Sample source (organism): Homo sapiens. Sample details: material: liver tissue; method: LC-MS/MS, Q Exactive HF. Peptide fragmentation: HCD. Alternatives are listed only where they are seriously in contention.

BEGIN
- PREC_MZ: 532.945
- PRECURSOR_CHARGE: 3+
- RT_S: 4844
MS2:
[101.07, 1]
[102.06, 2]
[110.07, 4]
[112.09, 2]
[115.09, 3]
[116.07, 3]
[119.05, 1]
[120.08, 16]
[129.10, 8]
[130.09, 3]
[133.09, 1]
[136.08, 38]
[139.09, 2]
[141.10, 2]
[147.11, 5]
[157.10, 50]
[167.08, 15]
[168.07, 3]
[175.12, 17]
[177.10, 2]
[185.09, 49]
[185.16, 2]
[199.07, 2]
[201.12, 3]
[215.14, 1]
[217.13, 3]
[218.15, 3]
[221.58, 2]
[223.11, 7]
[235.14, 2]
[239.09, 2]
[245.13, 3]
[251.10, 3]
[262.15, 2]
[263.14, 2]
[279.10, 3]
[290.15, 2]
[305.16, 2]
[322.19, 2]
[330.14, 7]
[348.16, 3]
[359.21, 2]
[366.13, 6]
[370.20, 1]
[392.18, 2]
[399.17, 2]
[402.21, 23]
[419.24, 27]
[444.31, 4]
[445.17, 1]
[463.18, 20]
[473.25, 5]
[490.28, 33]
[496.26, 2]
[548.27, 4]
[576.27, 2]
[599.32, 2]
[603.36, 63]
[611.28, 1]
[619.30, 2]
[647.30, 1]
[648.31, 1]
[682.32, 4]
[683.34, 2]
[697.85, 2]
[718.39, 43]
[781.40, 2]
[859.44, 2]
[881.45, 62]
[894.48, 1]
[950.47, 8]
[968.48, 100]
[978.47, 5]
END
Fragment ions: immonium R-NH3 112.09, immonium F 120.08, immonium Y 136.08, PS-CO internal 157.10, PS-H2O internal 167.08, y1 175.12, PS internal 185.09, LT internal 215.14, PF-CO internal 217.13, SY-CO internal 223.11, PF internal 245.13, SY internal 251.10, YD internal 279.10, y2-NH3 305.16, y2 322.19, PSY-H2O internal 330.14, PSY internal 348.16, SYD internal 366.13, YDL internal 392.18, y3-NH3 402.21, y3 419.24, PSYD internal 463.18, y4-NH3 473.25, y4 490.28, PSYDL internal 576.27, y5 603.36, PSYDLA internal 647.30, y6 718.39, y7 881.45, y8-H2O 950.47, y8 968.48
Likeliest peptide: (+42.01)-M(+15.99)KLTPSYDLAPFR
Confidence: 0.90
Formula: C73H113N17O21S | Bonds covered: 8 of 12 | Protein match: Peroxisomal sarcosine oxidase (PIPOX, Q9P0Z9) | Protein positions: 366-378 | Taxon: Homo sapiens | Residues the ladder does not order: M1-P5